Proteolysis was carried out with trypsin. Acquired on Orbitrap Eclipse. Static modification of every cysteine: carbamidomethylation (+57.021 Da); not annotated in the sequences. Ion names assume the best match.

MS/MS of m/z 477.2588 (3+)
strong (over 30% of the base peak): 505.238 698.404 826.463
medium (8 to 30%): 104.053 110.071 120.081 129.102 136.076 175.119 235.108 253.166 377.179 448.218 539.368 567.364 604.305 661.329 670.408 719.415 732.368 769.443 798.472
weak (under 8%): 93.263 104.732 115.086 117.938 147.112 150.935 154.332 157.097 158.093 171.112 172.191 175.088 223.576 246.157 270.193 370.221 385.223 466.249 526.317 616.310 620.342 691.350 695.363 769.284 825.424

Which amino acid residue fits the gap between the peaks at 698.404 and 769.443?
Gap of 71.039 observed, consistent with residue mass 71.037 for alanine (A).

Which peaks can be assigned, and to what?
175.119 y1, 377.179 y3, 448.218 y4, 505.238 y5, 604.305 y6, 661.329 y7, 732.368 y8, 270.193 b2, 567.364 b5, 698.404 b6, 769.443 b7, 385.223 b7(2+), 826.463 b8, 158.093 y1-NH3, 253.166 b2-NH3, 539.368 a5, 670.408 a6, 798.472 a8, 129.102 internal-GV-CO, 157.097 internal-GV, 104.053 immonium M

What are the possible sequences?
LRPSLMAGVGASDR (99%)

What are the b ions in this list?
b2, b5, b6, b7 and b8.

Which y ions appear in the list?
y1, y3, y4, y5, y6, y7 and y8.

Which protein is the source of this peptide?
Digestive organ expansion factor-like protein (TGME49_270960, S8EYG2), residues 897 to 910.